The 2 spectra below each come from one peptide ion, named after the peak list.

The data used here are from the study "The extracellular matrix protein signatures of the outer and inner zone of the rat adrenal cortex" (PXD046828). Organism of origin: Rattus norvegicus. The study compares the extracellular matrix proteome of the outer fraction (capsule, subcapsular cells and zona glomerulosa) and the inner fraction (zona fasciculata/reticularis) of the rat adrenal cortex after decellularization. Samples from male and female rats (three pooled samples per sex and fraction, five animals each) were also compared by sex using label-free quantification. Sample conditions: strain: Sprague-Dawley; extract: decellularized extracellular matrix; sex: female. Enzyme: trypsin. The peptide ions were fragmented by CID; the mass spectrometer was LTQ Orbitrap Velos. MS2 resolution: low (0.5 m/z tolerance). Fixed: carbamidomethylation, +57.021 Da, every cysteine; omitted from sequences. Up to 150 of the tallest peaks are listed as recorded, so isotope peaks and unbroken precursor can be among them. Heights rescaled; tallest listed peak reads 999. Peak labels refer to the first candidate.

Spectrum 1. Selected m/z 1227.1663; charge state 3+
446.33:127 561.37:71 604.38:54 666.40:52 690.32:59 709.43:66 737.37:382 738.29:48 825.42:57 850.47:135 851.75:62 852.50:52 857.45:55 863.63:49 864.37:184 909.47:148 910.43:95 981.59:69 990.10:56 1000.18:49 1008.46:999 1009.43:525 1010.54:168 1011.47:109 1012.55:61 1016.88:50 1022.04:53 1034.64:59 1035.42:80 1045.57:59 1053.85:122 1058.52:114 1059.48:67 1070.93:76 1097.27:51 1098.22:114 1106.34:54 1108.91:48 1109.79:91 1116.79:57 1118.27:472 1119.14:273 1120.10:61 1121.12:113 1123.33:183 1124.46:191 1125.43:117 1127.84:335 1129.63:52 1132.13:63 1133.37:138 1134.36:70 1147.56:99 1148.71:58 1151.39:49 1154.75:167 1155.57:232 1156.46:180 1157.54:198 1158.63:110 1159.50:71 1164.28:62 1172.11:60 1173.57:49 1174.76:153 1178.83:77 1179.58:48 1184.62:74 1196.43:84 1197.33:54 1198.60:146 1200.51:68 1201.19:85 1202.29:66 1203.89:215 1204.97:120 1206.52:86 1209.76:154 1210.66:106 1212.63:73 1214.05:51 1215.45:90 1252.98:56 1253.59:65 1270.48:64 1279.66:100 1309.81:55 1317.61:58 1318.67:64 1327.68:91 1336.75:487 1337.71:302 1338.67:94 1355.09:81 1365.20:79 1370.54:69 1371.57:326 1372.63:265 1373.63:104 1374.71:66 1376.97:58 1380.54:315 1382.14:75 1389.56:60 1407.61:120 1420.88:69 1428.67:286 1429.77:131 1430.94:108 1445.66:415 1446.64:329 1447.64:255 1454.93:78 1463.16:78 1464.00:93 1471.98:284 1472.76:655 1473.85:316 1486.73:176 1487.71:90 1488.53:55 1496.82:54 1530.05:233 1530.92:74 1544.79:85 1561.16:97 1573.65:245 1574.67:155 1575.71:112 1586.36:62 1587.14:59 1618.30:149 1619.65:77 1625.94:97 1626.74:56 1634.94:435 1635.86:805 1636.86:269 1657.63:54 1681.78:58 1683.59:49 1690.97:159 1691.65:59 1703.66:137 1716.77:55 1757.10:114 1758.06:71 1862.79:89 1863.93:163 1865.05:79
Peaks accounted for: 446.33 -> y4, 561.37 -> y5 +D, 690.32 -> y6 +E, 850.47 -> y7 +C, 1008.46 -> y9 +GT, 1123.33 -> y10 +D, 1371.57 -> y12 +FT, 1573.65 -> y14 +SD, 1862.79 -> y16 +CE, 1118.27 -> y19 2+ +PCD, 1471.98 -> y25 2+, 1530.05 -> y26 2+ +D, 1586.36 -> y27 2+ +L, 1634.94 -> y28 2+ +P, 737.37 -> b7, 1058.52 -> b10 +SPH, 1157.54 -> b11 +V, 1317.61 -> b12 +C, 1445.66 -> b13 +Q, 909.47 -> b16 2+ +PCD, 1053.85 -> b18 2+ +CE, 1336.75 -> b23 2+, 1365.20 -> b24 2+ +G, 1206.52 -> y11-H2O, 1327.68 -> b23-H2O 2+, 1428.67 -> y24 2+ or b13-NH3, 1486.73 -> y13 or b26-H2O 2+, 738.29 -> b7 M+1, 1009.43 -> y9 M+1, 1059.48 -> b10 M+1, 1158.63 -> b11 M+1, 1372.63 -> y12 M+1, 1446.64 -> b13 M+1, 1574.67 -> y14 M+1
Assignment: APDQPLDSPHVCQPCDCESDFTDGTCEDLTGR (0.99)

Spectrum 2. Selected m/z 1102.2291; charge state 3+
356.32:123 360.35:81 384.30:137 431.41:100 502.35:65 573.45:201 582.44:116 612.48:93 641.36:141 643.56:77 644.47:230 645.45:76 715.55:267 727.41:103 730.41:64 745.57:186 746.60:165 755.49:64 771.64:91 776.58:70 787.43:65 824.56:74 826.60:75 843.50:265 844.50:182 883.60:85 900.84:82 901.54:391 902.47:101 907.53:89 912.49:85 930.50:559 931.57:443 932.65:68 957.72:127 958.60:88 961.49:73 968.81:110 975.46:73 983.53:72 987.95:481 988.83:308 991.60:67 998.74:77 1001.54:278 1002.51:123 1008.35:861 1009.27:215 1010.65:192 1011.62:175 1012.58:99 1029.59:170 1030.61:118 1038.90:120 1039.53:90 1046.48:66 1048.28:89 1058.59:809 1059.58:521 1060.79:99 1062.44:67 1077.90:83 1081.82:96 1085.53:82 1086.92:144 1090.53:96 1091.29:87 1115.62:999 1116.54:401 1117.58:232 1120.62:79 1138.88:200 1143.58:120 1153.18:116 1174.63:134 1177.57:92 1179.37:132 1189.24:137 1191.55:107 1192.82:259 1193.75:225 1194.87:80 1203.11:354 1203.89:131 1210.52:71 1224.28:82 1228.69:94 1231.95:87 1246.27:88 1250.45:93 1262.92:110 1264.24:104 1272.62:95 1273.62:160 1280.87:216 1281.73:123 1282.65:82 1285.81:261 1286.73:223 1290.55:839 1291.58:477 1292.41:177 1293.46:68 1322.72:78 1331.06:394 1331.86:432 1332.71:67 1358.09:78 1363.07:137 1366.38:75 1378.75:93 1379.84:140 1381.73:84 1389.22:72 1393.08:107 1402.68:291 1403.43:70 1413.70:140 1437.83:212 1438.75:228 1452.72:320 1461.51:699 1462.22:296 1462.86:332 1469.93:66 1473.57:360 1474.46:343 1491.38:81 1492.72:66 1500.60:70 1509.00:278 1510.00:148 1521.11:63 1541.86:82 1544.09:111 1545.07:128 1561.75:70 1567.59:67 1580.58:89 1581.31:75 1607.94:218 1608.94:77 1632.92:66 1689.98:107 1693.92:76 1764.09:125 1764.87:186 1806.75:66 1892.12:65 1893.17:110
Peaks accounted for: 360.35 -> y4, 431.41 -> y5 +A, 502.35 -> y6 +A, 573.45 -> y7 +A, 644.47 -> y8 +A, 715.55 -> y9 +A, 843.50 -> y10 +Q, 930.50 -> y11 +S, 1001.54 -> y12 +A, 1058.59 -> y13 +G, 1115.62 -> y14 +G, 1228.69 -> y15 +L, 1285.81 -> y16 +G, 643.56 -> y16 2+, 1413.70 -> y18 +GA, 1541.86 -> y20 +GA, 771.64 -> y20 2+, 1008.35 -> y25 2+, 1081.82 -> y26 2+ +F, 1138.88 -> y28 2+ +GG, 1280.87 -> y32 2+, 1461.51 -> y35 2+ +PTY, 384.30 -> b5, 582.44 -> b7 +PT, 901.54 -> b10 +YGV, 1029.59 -> b12 +GA, 1143.58 -> b14 +GG, 1290.55 -> b15 +F, 1607.94 -> b18 +PGY, 1010.65 -> b24 2+, 1331.06 -> b32 2+, 1402.68 -> b34 2+ +AA, 1437.83 -> b35 2+ +A, 1473.57 -> b36 2+ +A, 912.49 -> y11-H2O, 983.53 -> y12-H2O, 727.41 -> b8-H2O, 1272.62 -> b15-H2O, 1509.00 -> b37 2+ or y36-H2O 2+, 645.45 -> y8 M+1, 844.50 -> y10 M+1, 902.47 -> b10 M+1, 1002.51 -> y12 M+1, 1030.61 -> b12 M+1, 1059.58 -> y13 M+1, 1116.54 -> y14 M+1, 1286.73 -> y16 M+1, 1291.58 -> b15 M+1, 1608.94 -> b18 M+1
Assignment: GGVGIPTYGVGAGGFPGYGVGAGAGLGGASQAAAAAAAAK (0.99)